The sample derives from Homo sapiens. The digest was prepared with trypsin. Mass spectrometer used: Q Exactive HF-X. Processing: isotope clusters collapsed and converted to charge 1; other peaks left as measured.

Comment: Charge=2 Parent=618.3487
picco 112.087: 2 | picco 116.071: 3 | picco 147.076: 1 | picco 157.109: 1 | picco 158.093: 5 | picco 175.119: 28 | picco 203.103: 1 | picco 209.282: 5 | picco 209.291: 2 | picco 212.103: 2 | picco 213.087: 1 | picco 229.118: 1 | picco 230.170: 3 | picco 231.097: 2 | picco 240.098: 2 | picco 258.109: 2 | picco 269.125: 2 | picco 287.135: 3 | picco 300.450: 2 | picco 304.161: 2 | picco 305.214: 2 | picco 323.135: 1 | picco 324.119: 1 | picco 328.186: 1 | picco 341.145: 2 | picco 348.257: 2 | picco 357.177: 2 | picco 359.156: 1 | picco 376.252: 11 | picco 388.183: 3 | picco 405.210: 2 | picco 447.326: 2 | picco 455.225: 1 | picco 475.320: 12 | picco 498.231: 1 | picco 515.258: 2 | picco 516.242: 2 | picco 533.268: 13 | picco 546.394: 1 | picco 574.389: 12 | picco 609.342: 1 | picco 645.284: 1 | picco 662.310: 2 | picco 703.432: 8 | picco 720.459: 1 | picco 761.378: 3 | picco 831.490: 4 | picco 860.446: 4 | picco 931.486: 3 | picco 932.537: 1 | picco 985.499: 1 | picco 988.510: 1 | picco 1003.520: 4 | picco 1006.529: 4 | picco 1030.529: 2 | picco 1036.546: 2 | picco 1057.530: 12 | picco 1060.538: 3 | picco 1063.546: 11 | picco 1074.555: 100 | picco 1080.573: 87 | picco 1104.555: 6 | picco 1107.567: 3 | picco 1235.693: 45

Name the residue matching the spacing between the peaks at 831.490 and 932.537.
They sit 101.047 apart, and that matches threonine (T) (residue mass 101.048).

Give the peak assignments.
175.119 y(1); 304.161 y(2); 405.210 y(3); 533.268 y(4); 662.310 y(5); 761.378 y(6); 860.446 y(7); 376.252 b(1); 475.320 b(2); 574.389 b(3); 703.432 b(4); 831.490 b(5); 932.537 b(6); 157.109 y(1)-H2O; 158.093 y(1)-NH3; 287.135 y(2)-NH3; 388.183 y(3)-NH3; 515.258 y(4)-H2O; 516.242 y(4)-NH3; 645.284 y(5)-NH3; 348.257 a(1); 447.326 a(2); 546.394 a(3); 609.342 prec-H2O++; 1235.693 prec; 328.186 VVE internal; 341.145 EQT-H2O internal; 357.177 VEQ internal; 359.156 EQT internal; 112.087 imm R-NH3; 305.214 cleaved tag

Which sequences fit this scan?
  [TMTpro]-AVVEQTER (99%)